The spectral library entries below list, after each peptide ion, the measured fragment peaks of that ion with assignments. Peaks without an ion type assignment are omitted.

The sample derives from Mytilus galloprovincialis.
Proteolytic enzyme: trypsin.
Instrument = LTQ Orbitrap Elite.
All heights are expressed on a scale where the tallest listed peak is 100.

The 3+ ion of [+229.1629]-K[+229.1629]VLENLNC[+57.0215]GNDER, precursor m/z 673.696
133.043   11 <immonium C(cam)>
158.093   10 <y1-NH3>
175.119   45 <y1>
230.170   60 <cleaved tag>
287.136   6 <y2-NH3>
304.161   100 <y2>
587.428   12 <b1>
590.255   13 <y5>
658.502   6 <a2>
750.288   13 <y6>
799.583   6 <b3>
864.321   16 <y7>
928.625   8 <b4>
977.410   9 <y8>
1042.667   10 <b5>
1091.455   19 <y9>
1220.500   11 <y10>
1432.646   8 <y12>
P(correct): 99%

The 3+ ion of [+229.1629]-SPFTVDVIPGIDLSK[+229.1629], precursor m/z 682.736
230.170   20 <cleaved tag>
317.204   20 <b1>
383.193   21 <int(PGID)>
463.309   19 <y2>
576.392   28 <y3>
644.360   22 <b4-H2O>
662.372   29 <b4>
691.417   19 <y4>
876.470   100 <b6>
958.575   27 <y7>
975.544   20 <b7>
P(correct): 99%

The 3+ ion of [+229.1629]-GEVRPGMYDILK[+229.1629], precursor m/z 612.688
104.053   13 <immonium M>
136.076   40 <immonium Y>
230.170   100 <cleaved tag>
376.276   58 <y1>
388.239   17 <a2>
416.235   38 <b2>
487.307   10 <a3>
489.360   56 <y2>
515.304   21 <b3>
564.212   21 <int(PGMYD)>
602.444   44 <y3>
654.378   48 <b4-NH3>
717.470   20 <y4>
808.451   44 <b6-NH3>
880.535   24 <y5>
939.489   12 <b7-NH3>
1165.645   22 <y8>
1217.585   21 <b9-NH3>
1234.609   84 <b9>
P(correct): 99%

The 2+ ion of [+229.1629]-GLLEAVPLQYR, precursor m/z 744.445
101.071   14 <immonium Q>
136.076   26 <immonium Y>
175.119   36 <y1>
230.170   70 <cleaved tag>
259.198   13 <a1>
287.192   30 <b1>
339.203   33 <int(PLQ)>
372.281   34 <a2>
400.277   20 <b2>
513.361   13 <b3>
614.409   19 <a4>
642.404   78 <b4>
659.350   28 <y5-NH3>
676.380   48 <y5>
685.447   11 <a5>
713.440   100 <b5>
812.511   51 <b6>
846.483   27 <y7>
975.529   29 <y8>
1088.615   14 <y9>
P(correct): 99%

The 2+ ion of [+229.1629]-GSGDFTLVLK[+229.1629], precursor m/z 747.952
120.081   9 <immonium F>
230.170   100 <cleaved tag>
259.197   8 <a1>
287.192   13 <b1>
346.230   7 <a2>
376.276   39 <y1>
489.360   22 <y2>
546.273   84 <b4>
588.429   19 <y3>
665.346   11 <a5>
693.340   25 <b5>
701.516   9 <y4>
766.393   23 <a6>
776.379   17 <b6-H2O>
794.390   73 <b6>
802.561   11 <y5>
879.483   25 <a7>
889.461   7 <b7-H2O>
907.474   64 <b7>
949.629   10 <y6>
1006.542   32 <b8>
P(correct): 99%